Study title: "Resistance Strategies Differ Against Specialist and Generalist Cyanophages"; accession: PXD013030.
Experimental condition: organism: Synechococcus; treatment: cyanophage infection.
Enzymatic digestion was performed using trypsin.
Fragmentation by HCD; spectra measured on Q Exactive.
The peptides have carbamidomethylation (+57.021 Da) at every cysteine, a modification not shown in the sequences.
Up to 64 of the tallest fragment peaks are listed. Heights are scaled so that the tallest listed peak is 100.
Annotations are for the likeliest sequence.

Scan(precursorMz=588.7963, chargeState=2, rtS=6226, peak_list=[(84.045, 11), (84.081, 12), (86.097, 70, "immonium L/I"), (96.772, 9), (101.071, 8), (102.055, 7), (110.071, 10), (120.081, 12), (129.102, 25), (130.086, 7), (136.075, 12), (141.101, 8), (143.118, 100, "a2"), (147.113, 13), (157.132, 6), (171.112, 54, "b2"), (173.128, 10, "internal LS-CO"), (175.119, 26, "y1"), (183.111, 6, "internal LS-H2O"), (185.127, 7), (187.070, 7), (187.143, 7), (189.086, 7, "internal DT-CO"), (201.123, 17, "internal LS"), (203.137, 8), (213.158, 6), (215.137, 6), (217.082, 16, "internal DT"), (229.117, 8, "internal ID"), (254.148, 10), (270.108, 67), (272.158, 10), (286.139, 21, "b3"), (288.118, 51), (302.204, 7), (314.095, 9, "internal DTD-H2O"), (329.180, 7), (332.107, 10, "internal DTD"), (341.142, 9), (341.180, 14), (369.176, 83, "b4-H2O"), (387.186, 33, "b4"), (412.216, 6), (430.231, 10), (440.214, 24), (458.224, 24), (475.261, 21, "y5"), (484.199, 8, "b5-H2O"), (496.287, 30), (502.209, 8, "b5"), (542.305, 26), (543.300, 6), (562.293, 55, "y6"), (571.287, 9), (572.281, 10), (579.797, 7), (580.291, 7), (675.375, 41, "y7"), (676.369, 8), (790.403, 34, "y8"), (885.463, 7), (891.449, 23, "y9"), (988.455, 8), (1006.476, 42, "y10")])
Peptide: GIDTDLSSAAAR
Reliability: 99%
Modifications: none; Chemical formula: C47H81N15O20; Precursor mass error: -0.2 ppm; Cleavages seen: 7 of 11; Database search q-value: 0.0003; Neutral mass: 1175.578 Da; Specificity: one end was not made by the enzyme; Order not shown by the fragments: G1-I2, S8-A11